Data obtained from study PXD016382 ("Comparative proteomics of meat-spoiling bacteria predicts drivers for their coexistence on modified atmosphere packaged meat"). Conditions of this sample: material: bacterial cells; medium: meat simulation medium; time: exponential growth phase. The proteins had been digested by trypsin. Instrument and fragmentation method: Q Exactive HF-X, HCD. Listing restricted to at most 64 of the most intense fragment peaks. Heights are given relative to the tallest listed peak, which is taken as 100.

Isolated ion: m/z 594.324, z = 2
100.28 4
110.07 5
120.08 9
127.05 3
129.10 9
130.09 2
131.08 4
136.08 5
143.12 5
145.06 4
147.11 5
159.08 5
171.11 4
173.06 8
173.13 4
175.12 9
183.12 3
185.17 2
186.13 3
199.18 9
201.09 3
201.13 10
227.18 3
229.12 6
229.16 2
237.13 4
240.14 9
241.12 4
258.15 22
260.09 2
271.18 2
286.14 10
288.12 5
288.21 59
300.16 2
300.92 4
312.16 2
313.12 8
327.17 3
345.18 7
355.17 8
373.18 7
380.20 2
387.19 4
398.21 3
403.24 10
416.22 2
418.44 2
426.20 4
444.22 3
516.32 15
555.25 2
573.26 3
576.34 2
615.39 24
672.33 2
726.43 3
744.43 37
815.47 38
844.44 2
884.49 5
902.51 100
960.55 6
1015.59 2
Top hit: N(deam)GISAEVLDLR
Probability correct: 0.99
Elemental formula: C50H86N14O19
Share of listed intensity explained: 79%
Cleavages seen: 9 of 10
Annotation:
int(SA-CO)	131.08
int(GI-CO)	143.12
a2	145.06
int(SA)	159.08
int(GI)	171.11
b2	173.06
int(IS-CO)	173.13
y1	175.12
int(IS-H2O)	183.12
int(AE)	201.09
int(IS)	201.13
int(EV)	229.12
a3	258.15
y2-NH3	271.18
b3	286.14
int(SAE)	288.12
y2	288.21
int(AEV)	300.16
a4	345.18
b4-H2O	355.17
b4	373.18
int(SAEV)	387.19
y3	403.24
a5	416.22
b5-H2O	426.20
b5	444.22
y4	516.32
b6-H2O	555.25
b6	573.26
y5	615.39
b7	672.33
y6-H2O	726.43
y6	744.43
y7	815.47
y8-H2O	884.49
y8	902.51
y9	1015.59